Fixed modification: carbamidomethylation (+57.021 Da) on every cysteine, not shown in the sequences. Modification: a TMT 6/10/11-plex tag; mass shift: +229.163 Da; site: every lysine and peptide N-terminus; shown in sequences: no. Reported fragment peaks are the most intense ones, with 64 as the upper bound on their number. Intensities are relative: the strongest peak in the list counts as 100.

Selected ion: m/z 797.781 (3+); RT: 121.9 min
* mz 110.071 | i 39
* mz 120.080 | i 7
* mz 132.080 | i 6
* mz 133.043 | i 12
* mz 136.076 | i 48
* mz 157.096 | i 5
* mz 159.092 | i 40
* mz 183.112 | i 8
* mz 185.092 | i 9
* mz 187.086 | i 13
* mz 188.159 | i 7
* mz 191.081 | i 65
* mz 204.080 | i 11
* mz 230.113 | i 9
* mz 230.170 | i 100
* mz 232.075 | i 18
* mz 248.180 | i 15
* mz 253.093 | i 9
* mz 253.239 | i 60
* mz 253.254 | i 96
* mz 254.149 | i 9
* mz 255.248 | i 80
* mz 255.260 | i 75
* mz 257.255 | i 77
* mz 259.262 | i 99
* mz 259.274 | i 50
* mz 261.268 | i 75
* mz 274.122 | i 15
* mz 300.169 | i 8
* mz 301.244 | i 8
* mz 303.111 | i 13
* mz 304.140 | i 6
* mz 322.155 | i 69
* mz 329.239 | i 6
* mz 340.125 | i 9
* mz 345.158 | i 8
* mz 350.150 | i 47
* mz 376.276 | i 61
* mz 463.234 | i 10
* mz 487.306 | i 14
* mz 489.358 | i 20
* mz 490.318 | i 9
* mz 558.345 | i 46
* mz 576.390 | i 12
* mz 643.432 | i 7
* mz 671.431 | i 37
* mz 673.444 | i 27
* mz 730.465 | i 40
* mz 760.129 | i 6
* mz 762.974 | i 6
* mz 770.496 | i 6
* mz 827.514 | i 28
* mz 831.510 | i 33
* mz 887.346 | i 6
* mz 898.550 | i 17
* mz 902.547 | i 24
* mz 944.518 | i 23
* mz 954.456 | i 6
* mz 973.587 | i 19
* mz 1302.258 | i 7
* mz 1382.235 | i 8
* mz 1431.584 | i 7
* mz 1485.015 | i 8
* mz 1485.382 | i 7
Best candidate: VSAAIVGALPSHDPDEINK
P(correct): 99%
Modified residues: only the fixed ones
Monoisotopic mass: 2390.3211 Da
Share of listed intensity explained: 23%
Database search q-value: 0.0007
Protein match: Sarcoplasmic reticulum histidine-rich calcium-binding protein (MGAL_10B062882, A0A8B6BNY1)
Residues: 127-145
Species: Mytilus galloprovincialis
Order not shown by the fragments: S2-A3, L9-D13, P14-I17
Marked peaks:
  376.276 y1
  490.318 y2
  944.518 y6
  329.239 b1
  487.306 b3
  558.345 b4
  671.431 b5
  770.496 b6
  827.514 b7
  898.550 b8
  301.244 a1
  643.432 a5
  110.071 imm H
  230.170 tag ion

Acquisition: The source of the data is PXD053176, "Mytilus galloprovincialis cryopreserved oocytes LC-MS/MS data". Sample species: Mytilus galloprovincialis. Conditions of this sample: material: oocytes; multiplexed conditions: seawater control, DMSO 1.5 M, ethylene glycol 1.5 M, each cryoprotectant with flash freezing or monitored slow freezing; fraction: 5. Protease: trypsin. Acquired on LTQ Orbitrap Elite.